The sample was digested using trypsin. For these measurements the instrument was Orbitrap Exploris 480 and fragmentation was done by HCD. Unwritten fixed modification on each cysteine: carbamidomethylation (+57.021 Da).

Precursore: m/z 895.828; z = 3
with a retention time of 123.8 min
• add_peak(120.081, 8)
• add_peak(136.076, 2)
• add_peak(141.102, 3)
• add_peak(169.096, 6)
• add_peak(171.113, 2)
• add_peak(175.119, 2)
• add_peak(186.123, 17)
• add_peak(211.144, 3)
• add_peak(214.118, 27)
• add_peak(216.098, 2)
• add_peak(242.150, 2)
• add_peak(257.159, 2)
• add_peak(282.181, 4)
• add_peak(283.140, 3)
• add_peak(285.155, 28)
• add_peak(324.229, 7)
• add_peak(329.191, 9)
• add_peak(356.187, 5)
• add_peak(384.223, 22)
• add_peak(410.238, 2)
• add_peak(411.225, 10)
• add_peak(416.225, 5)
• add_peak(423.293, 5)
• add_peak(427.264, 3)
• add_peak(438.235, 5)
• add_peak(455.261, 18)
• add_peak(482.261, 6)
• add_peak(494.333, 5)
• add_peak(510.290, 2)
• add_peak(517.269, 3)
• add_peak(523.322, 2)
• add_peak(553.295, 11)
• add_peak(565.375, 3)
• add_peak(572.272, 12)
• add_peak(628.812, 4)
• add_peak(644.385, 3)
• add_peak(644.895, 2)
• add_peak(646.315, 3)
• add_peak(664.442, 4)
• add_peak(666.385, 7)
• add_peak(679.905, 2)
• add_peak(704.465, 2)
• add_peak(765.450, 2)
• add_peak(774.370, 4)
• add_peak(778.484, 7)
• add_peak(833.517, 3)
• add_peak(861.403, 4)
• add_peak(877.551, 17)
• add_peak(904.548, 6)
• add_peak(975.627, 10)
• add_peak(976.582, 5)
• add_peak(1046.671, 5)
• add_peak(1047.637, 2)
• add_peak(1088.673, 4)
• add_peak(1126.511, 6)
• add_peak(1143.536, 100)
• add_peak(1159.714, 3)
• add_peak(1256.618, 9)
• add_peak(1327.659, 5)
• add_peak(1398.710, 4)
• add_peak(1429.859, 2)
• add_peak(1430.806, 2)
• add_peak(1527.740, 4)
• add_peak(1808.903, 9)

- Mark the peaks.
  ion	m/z
internal AP-CO	141.10
internal AP	169.10
internal VA	171.11
y1+	175.12
a2+	186.12
internal PL	211.14
b2+	214.12
internal SQ	216.10
internal AVA	242.15
a3+	257.16
internal APL	282.18
internal PAN	283.14
b3+	285.16
internal PLL	324.23
y3+	329.19
b4+	384.22
internal PAIE	411.23
y4+	416.23
internal PLLV	423.29
a5+	427.26
b5-NH3+	438.24
b5+	455.26
internal PAIEA	482.26
y5+	517.27
internal PAIEAA	553.30
y11++	572.27
y12++	628.81
y6+	646.32
y7+	774.37
b8+	778.48
y8+	861.40
b9+	877.55
y11-NH3+	1126.51
y11+	1143.54
y12+	1256.62
y13+	1327.66
y14+	1398.71
y15+	1527.74
y18+	1808.90

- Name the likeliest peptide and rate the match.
  NVAVAPLLVPAIEAALPANSQETSPGR
Certainty: very strong